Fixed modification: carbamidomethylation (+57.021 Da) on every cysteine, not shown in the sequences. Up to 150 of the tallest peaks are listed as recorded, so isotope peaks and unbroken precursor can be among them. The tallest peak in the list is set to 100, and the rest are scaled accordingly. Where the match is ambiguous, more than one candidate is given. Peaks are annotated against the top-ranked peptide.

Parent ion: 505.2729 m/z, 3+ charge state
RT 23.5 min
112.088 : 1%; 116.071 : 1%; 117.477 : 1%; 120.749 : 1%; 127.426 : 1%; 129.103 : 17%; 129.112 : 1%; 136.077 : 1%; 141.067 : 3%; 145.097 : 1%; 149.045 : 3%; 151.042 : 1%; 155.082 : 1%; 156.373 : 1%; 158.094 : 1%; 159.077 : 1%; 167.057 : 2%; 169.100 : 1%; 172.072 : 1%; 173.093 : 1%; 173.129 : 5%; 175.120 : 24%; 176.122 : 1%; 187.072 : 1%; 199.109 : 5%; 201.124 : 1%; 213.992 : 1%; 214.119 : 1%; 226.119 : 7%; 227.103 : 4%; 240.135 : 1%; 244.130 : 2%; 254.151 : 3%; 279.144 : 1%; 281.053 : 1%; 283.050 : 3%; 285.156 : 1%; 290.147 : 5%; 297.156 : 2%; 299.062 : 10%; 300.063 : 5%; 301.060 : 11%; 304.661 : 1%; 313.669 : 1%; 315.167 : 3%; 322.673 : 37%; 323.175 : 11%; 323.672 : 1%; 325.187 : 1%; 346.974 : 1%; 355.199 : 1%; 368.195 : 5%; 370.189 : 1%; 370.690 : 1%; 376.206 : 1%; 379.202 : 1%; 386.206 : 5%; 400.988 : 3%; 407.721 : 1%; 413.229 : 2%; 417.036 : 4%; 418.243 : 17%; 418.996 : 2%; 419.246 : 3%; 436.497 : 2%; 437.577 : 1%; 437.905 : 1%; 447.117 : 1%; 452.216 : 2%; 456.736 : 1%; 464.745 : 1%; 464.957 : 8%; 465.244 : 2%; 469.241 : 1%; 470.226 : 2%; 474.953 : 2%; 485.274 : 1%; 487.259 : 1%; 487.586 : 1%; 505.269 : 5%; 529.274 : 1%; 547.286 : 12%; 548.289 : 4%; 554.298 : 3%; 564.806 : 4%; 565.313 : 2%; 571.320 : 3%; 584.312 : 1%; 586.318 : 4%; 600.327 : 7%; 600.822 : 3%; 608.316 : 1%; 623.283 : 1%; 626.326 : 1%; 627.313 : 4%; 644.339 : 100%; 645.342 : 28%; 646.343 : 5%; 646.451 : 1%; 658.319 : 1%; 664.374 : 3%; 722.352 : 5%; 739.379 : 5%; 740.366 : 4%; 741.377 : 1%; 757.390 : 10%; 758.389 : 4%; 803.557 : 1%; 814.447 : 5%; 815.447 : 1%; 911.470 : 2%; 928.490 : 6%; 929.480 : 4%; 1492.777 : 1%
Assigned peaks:
- y_1 +R, 175.120
- y_2 +D, 290.147
- y_3 +K, 418.243
- y_4 +E, 547.286
- y_5 +P, 644.339
- y_5 2+, 322.673
- y_7 +GL, 814.447
- y_8 +N, 928.490
- y_8 2+, 464.745
- y_10 2+ +TV, 564.806
- y_11 2+ +A, 600.327
- y_12 2+ +K, 664.374
- b_2 +AD, 187.072
- b_3 +K, 315.167
- b_4 +A, 386.206
- b_5 2+ +T, 244.130
- b_6 +V, 586.318
- b_8 +NG, 757.390
- y_1-NH3, 158.094
- y_4-H2O, 529.274
- y_5-H2O, 626.326
- y_5-NH3, 627.313
- y_5-H2O 2+, 313.669
- y_8-NH3, 911.470
- b_3-H2O, 297.156
- b_4-H2O, 368.195
- b_5-H2O, 469.241
- b_5-NH3, 470.226
- b_8-H2O, 739.379
- b_8-NH3, 740.366
- b_8-H2O 2+, 370.189
- a_2, 159.077
- int. AT-CO, 145.097
- int. AT-H2O, 155.082
- int. NG, 172.072
- int. AT, 173.093
- int. TV-CO, 173.129
- int. PE-CO, 199.109
- int. TV, 201.124
- int. VN, 214.119
- int. PE, 227.103
- int. NGL, 285.156
- int. PEK, 355.199
- immonium R-NH3, 112.088
- y_1 isotope, 176.122
- y_5 2+ isotope, 323.175
- b_8-H2O 2+ isotope, 370.690
- y_3 isotope, 419.246
- y_4 isotope, 548.289
- y_10 2+ isotope, 565.313
- y_5 isotope, 645.342
- y_5 2nd isotope, 646.343
- b_8 isotope, 758.389
- y_7 isotope, 815.447
Putative IDs:
  ADKATVNGLPEKDR - confident, 99%
Mods: none
Theoretical neutral mass: 1512.7896 Da
Mass error: +4.8 ppm
From protein: Leukocyte-associated immunoglobulin-like receptor 1 (LAIR1, Q6GTX8)
Protein positions: 221-234
Neutral mass: 1512.797 Da

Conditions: The sample derives from Homo sapiens. The data were collected using HCD fragmentation.